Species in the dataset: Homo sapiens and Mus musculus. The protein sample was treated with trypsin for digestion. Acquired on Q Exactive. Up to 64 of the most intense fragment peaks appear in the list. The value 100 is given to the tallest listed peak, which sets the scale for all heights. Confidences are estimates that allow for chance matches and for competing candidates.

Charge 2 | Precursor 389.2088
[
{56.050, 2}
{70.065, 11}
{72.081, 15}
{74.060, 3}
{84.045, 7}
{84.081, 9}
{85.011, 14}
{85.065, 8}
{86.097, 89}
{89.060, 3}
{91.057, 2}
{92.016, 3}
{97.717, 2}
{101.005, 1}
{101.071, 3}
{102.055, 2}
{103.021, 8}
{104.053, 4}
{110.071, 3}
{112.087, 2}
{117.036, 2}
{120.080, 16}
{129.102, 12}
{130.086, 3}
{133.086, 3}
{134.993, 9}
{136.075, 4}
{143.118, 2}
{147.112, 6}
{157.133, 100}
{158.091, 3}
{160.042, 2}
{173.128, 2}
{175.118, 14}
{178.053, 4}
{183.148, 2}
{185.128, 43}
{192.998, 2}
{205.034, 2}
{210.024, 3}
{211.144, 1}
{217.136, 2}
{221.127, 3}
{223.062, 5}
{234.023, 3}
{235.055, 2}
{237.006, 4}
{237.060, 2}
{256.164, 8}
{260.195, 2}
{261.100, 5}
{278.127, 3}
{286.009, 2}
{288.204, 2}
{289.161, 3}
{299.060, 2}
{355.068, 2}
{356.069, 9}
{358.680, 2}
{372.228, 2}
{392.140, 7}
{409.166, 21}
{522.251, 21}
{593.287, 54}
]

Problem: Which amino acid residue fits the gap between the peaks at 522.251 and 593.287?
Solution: It works out to 71.036, which fits alanine (A) (residue mass 71.037).

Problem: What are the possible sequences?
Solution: ALAIMCR
Reliability: very high, 98%

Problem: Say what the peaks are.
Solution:
m/z 86.097: imm. L/I
m/z 104.053: imm. M
m/z 112.087: imm. R-NH3
m/z 157.133: a2
m/z 158.091: y1-NH3
m/z 175.118: y1
m/z 185.128: b2
m/z 235.055: MC internal
m/z 256.164: b3
m/z 261.100: y2-NH3
m/z 278.127: y2
m/z 392.140: y3-NH3
m/z 409.166: y3
m/z 522.251: y4
m/z 593.287: y5

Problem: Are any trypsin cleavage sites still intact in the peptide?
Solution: No site was missed.

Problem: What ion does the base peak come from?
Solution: That peak, m/z 157.133, is a2: the first 2 residues (AL), charge 1+, minus CO.